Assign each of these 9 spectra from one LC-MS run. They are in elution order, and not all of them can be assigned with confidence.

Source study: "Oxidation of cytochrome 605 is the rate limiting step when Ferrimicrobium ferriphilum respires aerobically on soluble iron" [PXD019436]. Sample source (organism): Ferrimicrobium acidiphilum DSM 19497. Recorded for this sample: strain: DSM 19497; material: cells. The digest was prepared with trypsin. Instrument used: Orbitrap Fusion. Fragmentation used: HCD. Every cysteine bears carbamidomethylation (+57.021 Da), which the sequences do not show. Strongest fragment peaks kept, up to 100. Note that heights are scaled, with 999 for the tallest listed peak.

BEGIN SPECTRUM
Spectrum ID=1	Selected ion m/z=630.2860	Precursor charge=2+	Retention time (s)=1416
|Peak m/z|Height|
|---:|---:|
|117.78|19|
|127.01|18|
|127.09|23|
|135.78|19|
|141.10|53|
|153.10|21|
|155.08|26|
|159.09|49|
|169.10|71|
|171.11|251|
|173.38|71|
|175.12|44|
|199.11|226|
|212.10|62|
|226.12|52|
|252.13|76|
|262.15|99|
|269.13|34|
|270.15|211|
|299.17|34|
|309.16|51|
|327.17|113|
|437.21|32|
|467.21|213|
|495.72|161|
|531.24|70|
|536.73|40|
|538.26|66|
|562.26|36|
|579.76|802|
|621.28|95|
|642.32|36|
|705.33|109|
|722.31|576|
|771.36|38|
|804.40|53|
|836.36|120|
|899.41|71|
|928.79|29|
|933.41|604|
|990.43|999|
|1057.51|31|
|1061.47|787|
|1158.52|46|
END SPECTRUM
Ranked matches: unassigned

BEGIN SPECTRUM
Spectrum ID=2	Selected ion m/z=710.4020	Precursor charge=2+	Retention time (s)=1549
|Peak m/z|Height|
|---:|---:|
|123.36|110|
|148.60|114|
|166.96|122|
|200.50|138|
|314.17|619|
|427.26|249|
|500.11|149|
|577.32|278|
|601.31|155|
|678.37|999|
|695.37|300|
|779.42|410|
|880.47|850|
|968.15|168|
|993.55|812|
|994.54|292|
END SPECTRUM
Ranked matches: no confident match

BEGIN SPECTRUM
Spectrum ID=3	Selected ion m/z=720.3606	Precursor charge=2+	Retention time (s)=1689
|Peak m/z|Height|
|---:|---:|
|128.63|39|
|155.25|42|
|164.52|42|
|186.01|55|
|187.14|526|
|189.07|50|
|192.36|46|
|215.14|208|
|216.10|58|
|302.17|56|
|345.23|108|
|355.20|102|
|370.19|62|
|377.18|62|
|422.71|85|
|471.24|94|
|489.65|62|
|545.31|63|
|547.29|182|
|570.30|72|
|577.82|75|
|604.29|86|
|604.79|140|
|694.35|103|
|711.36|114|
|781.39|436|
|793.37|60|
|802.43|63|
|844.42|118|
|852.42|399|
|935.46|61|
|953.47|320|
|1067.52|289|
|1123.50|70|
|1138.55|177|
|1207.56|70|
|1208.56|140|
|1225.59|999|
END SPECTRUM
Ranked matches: no reliable match

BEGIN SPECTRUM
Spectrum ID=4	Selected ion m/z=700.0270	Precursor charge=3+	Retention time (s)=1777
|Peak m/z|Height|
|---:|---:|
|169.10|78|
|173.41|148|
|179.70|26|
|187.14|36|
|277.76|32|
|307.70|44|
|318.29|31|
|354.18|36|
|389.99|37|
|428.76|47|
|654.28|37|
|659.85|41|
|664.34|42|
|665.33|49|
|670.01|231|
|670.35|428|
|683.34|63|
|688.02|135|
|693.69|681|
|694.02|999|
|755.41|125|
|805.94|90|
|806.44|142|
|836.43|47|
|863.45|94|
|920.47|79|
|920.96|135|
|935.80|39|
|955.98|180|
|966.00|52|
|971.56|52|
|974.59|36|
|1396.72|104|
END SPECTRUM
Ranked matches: unassigned

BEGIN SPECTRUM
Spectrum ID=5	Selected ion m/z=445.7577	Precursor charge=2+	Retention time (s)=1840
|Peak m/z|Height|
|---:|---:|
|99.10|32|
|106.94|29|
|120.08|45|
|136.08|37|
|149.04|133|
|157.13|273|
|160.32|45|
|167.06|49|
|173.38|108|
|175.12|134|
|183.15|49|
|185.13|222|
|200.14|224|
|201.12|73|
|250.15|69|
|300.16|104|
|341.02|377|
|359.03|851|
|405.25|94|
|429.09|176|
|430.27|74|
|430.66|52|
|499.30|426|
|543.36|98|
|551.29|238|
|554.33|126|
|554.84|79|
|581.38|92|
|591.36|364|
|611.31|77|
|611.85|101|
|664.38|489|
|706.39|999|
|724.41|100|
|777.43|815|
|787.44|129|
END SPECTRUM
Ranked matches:
- IADFGLVR, probability 75%
- something unlisted, probability 25%
Fragment assignments:
175.12,y1
591.36,y5
706.39,y6
777.43,y7
185.13,b2
300.16,b3
157.13,a2
120.08,imm. F

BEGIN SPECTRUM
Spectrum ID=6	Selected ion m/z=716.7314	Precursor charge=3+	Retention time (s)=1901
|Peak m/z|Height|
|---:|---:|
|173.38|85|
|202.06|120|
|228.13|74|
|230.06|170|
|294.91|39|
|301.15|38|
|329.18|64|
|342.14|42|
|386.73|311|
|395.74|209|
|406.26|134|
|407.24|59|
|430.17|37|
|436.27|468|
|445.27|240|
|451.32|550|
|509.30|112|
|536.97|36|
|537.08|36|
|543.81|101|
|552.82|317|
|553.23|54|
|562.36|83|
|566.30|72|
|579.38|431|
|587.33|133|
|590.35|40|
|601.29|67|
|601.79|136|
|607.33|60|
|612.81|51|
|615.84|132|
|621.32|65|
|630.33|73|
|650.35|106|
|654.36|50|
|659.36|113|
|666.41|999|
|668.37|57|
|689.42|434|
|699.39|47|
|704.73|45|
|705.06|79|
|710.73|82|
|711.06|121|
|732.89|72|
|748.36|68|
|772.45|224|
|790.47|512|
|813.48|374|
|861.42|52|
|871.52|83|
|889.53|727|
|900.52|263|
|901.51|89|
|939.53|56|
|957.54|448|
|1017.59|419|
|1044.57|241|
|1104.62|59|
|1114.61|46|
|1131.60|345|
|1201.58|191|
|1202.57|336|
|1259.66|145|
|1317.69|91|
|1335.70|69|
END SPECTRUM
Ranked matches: unassigned

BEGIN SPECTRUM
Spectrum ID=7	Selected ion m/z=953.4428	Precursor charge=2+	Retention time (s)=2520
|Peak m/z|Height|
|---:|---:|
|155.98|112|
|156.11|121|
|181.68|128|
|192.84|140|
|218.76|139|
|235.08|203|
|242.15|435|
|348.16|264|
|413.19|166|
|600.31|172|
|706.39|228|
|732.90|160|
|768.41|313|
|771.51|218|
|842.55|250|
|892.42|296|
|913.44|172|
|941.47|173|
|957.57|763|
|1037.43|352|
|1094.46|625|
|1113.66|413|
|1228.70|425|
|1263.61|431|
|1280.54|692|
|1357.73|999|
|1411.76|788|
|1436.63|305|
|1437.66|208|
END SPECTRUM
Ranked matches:
- QLLDGVWGPEWYGDDR, probability 90%
Fragment assignments:
1037.43,y8
1094.46,y9
1280.54,y10
1436.63,y12
242.15,b2
1263.61,b11-H2O

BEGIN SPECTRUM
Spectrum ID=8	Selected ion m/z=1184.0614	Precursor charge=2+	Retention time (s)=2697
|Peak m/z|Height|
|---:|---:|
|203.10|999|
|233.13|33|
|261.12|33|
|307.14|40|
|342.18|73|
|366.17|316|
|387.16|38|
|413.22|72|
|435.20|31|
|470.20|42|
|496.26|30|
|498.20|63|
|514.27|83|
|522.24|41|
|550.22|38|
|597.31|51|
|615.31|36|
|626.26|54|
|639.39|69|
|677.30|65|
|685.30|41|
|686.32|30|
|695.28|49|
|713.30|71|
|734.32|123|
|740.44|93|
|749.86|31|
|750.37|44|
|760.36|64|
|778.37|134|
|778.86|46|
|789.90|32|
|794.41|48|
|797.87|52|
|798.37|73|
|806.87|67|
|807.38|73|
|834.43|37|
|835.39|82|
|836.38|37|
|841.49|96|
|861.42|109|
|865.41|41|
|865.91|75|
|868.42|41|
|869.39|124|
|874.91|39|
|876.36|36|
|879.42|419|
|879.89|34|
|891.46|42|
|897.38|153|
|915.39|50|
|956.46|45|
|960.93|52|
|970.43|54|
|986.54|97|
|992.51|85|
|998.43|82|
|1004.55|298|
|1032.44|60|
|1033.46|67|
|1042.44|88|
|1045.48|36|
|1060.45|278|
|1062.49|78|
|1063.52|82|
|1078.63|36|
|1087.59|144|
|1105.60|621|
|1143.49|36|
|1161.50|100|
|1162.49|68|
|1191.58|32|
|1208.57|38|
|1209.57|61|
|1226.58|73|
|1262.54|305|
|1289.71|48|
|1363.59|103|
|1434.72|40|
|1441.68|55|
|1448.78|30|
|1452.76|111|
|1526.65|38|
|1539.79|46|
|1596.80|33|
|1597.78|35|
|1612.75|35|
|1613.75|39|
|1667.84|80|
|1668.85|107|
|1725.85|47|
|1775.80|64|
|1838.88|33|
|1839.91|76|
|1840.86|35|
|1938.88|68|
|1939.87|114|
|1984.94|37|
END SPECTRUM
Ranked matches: no confident match

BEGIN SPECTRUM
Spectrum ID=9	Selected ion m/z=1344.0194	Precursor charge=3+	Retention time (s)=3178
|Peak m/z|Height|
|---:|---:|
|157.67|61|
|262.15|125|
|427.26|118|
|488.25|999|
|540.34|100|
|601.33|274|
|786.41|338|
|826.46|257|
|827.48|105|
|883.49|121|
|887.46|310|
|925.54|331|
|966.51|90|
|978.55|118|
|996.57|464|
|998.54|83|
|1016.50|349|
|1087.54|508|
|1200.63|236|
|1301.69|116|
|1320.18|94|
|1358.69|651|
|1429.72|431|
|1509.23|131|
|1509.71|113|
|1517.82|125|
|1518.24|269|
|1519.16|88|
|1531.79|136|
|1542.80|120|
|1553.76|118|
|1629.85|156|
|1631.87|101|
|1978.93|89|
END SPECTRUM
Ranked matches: no peptide assigned